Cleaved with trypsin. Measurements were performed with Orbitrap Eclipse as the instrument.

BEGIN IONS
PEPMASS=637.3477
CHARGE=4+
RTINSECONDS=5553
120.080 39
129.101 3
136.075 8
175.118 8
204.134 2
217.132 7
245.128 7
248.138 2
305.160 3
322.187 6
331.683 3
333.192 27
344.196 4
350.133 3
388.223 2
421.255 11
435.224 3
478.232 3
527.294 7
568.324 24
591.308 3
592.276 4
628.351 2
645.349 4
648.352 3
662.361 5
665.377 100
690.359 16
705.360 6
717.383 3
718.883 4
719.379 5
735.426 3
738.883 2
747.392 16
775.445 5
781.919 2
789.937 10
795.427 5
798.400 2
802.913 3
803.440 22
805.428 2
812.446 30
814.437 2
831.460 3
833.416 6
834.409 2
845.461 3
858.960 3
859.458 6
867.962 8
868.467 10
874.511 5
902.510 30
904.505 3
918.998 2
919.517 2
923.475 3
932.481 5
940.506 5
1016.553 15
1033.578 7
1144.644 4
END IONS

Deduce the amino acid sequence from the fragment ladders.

The precursor m/z of 637.3477 at charge 4+ translates to a neutral mass of 2545.362 Da.

y ladder, read from the C-terminal end, beginning with water plus a proton (19.018):
y1 175.118: +156.100 = R
y2 322.187: +147.069 = F
y3 421.255: +99.068 = V
y4 568.324: +147.069 = F
y5 665.377: +97.053 = P
y6 812.446: +147.069 = F
y7 940.506: +128.060 = Q
Last y -> MH+ (whole peptide): 1605.86 = residues left unassigned

b series, read from the N-terminus, starting from a proton (1.007):
b(n) 527.294: +526.287 = residues left unassigned
b(n) 690.359: +163.065 = Y
b(n) 803.440: +113.081 = L/I
b(n) 902.510: +99.070 = V
b(n) 1016.553: +114.043 = N
b(n) 1144.644: +128.091 = K

Across the two ladders, b 1144.644 to the complement of y 940.506: 462.23 = residues left unassigned

So far the sequence reads (526.287 Da)YLVNK(462.23 Da)QFPFVFR, with masses in place of the unread parts. Mass does not tell L from I, so L stands for either.

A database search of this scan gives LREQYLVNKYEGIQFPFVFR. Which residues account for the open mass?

526.287 = LREQ (calculated 526.286)
462.23 = YEGI (calculated 462.211)
Whole peptide: calculated 2545.348 Da, measured 2545.362.

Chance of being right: 99%
Labelled peaks: 665.38 y5, 120.08 Imm-F, 902.51 b7, 812.45 y6, 333.19 y5++, 568.32 y4, 803.44 b6, 690.36 b5, 747.39 b12++, 1016.55 b8, 421.26 y3, 868.47 b14++ isotope, 867.96 b14++, 136.08 Imm-Y, 175.12 y1, 527.29 b4, 217.13 int. FP-CO, 245.13 int. FP, 322.19 y2, 859.46 b14-H2O++ isotope, 940.51 y7, 719.38 b11++ isotope, 775.45 a6, 874.51 a7, 795.43 y6-NH3, 662.36 a5, 718.88 b11++, 645.35 b10-H2O++, 1144.64 b9, 344.20 int. PFV, 305.16 y2-NH3, 858.96 b14-H2O++, 478.23 int. KYEG, 648.35 y5-NH3, 350.13 int. YEG, 923.48 y7-NH3, 738.88 b12-NH3++